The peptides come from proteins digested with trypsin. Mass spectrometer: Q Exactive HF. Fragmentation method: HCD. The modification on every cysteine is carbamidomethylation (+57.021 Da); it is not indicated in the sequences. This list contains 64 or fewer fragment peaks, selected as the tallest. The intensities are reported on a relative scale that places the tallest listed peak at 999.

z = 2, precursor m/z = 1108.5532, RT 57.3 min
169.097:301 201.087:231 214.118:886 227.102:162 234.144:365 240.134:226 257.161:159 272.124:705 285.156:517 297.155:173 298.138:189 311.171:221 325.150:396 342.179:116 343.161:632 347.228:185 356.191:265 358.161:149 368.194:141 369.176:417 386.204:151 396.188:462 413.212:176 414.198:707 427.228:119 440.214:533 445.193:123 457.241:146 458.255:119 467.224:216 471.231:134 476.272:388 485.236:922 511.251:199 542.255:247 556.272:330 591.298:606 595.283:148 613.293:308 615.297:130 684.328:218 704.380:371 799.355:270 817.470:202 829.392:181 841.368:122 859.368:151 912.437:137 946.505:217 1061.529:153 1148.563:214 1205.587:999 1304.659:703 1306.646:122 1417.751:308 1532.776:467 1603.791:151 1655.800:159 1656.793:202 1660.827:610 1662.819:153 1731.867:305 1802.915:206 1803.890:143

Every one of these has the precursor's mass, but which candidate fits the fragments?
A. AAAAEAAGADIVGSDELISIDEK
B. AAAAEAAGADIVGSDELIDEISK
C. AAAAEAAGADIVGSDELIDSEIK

B, AAAAEAAGADIVGSDELIDEISK. Series b and y, matched ions: 23 for A, 26 for B and 24 for C.

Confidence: near certain
What each peak is: y11 = 1205.59, b6 = 485.24, b3 = 214.12, b5 = 414.20, int. AAE = 272.12, y12 = 1304.66, int. AAAE = 343.16, y16 = 1660.83, y5 = 591.30, b4 = 285.16, y14 = 1532.78, b5-H2O = 396.19, y4 = 476.27, y6 = 704.38, y2 = 234.14, b7 = 556.27, b8 = 613.29, y13 = 1417.75, y17 = 1731.87, b10 = 799.36, int. AE = 201.09, b9 = 684.33, y8 = 946.51, b6-H2O = 467.22, y10 = 1148.56, y18 = 1802.92, y7 = 817.47, y3 = 347.23, a4 = 257.16, y9 = 1061.53, y15 = 1603.79, a5 = 386.20, int. DEL = 358.16, b8-H2O = 595.28, a6 = 457.24, b11 = 912.44, int. SDEL = 445.19, y4-H2O = 458.26